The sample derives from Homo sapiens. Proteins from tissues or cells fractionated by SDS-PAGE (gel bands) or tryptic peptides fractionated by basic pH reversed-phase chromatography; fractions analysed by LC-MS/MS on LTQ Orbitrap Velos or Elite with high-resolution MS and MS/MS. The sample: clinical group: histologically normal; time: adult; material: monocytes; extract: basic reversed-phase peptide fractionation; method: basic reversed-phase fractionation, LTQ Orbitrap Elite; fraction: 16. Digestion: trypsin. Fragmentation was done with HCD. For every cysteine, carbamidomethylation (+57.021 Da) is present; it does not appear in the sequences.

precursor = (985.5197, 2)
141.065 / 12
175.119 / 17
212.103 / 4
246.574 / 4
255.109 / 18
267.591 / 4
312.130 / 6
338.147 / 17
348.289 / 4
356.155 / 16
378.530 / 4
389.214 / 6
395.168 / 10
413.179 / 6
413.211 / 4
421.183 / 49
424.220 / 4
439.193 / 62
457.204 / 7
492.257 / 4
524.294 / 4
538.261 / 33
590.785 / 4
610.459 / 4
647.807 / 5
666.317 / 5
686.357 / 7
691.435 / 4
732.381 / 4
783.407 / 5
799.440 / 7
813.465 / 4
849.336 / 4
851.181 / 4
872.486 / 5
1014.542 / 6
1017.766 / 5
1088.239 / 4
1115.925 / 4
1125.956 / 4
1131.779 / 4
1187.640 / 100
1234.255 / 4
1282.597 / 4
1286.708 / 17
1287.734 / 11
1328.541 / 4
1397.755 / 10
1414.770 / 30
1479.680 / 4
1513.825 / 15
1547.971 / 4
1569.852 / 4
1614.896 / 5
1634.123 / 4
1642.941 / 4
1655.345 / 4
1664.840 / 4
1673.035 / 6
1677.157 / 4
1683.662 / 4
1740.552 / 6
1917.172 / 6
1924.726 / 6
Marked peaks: 141.065: b1 | 175.119: y1 | 255.109: b2 | 338.147: b3-H2O | 356.155: b3 | 389.214: y3 | 439.193: b4-H2O | 457.204: b4 | 538.261: b5-H2O | 666.317: b6-H2O | 783.407: b7 | 799.440: y14-NH3(2+) | 872.486: y7 | 1187.640: y10 | 1286.708: y11 | 1397.755: y12-NH3 | 1414.770: y12 | 1513.825: y13 | 1614.896: y14
Rank 1: (+43.01)-PNTTVQVPAFLQELVDR (prob. 99%)
Monoisotopic mass: 1969.0269 Da
Protein match: Ubiquitin carboxyl-terminal hydrolase 48 (USP48, Q86UV5)
Organism: Homo sapiens
Neutral mass: 1969.025 Da